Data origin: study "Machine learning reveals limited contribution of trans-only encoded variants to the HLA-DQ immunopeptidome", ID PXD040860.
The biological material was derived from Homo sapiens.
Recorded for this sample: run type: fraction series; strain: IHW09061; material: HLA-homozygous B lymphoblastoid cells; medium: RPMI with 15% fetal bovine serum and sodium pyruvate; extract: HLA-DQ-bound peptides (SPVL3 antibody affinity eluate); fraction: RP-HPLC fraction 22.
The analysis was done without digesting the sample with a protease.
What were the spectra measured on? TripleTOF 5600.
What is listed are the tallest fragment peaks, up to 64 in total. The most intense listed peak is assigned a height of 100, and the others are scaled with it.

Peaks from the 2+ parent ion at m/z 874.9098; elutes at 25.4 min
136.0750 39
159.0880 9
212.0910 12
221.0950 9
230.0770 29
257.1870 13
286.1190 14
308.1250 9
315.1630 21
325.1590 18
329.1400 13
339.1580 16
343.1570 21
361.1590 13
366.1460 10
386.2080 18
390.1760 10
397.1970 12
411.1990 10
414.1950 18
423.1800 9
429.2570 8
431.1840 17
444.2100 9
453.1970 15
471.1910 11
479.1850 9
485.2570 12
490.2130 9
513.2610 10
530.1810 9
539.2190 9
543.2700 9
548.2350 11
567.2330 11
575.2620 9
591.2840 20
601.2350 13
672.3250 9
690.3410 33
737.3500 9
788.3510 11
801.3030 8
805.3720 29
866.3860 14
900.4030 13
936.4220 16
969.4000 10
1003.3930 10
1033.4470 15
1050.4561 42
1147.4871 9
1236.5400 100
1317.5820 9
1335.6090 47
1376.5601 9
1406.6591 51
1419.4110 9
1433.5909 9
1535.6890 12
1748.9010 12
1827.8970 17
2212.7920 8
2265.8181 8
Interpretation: DGGIAVWNMDVSREEA
Probability: 99%
Other candidates: -
Elemental formula: C73H113N21O27S | Precursor mass error: +12.3 ppm | Matched intensity: 51% | Cleavages seen: 9 of 15 | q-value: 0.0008 | From protein: WD repeat and FYVE domain-containing protein 1 (WDFY1, Q8IWB7) | Protein positions: 263-278 | Measured neutral mass: 1747.805 Da
Annotated peaks: y10 at 1236.5400, y12 at 1406.6591, y11 at 1335.6090, y9 at 1050.4561, y6 at 690.3410, y7 at 805.3720, b3 at 230.0770, a4 at 315.1630, b4 at 343.1570, y5 at 591.2840, b5 at 414.1950, a5 at 386.2080, b4-H2O at 325.1590, y8 at 936.4220, y9-NH3 at 1033.4470, precursor-NH3++ at 866.3860, y7-NH3 at 788.3510, b6 at 513.2610, y6-H2O at 672.3250, y11-H2O at 1317.5820